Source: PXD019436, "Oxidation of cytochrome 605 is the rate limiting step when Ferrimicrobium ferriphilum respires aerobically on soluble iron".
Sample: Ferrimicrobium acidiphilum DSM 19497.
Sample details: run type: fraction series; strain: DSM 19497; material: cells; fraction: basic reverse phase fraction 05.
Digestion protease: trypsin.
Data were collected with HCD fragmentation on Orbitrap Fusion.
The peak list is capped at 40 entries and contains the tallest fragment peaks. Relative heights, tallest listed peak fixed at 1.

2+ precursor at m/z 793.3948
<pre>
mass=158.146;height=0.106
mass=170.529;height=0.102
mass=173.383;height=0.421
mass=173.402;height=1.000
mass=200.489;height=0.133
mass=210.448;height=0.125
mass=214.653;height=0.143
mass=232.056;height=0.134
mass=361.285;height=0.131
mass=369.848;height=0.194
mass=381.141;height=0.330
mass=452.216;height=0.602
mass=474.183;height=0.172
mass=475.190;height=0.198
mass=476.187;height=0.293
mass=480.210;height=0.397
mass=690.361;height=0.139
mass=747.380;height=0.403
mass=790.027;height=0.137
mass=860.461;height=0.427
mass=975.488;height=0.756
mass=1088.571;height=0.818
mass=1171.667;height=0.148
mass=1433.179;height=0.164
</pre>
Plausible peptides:
* EPDGVLDLGNSGTGVR: strong
Molecular formula: C65H108N20O26 | Precursor mass error: +0.4 ppm | Share of listed intensity explained: 44% | Backbone bonds with an ion: 5 of 15 | Protein match: 3-phosphoshikimate 1-carboxyvinyltransferase (aroA1, A0A0D8FSU7) | Protein's organism: Ferrimicrobium acidiphilum
Ion assignments:
<pre>
mass=158.146;height=0.106 "n/a"
mass=170.529;height=0.102 "n/a"
mass=173.383;height=0.421 "n/a"
mass=173.402;height=1.000 "n/a"
mass=200.489;height=0.133 "n/a"
mass=210.448;height=0.125 "n/a"
mass=214.653;height=0.143 "n/a"
mass=232.056;height=0.134 "n/a"
mass=361.285;height=0.131 "n/a"
mass=369.848;height=0.194 "n/a"
mass=381.141;height=0.330 "b4-H2O"
mass=452.216;height=0.602 "n/a"
mass=474.183;height=0.172 "n/a"
mass=475.190;height=0.198 "n/a"
mass=476.187;height=0.293 "n/a"
mass=480.210;height=0.397 "b5-H2O"
mass=690.361;height=0.139 "y7"
mass=747.380;height=0.403 "y8"
mass=790.027;height=0.137 "n/a"
mass=860.461;height=0.427 "y9"
mass=975.488;height=0.756 "y10"
mass=1088.571;height=0.818 "y11"
mass=1171.667;height=0.148 "n/a"
mass=1433.179;height=0.164 "n/a"
</pre>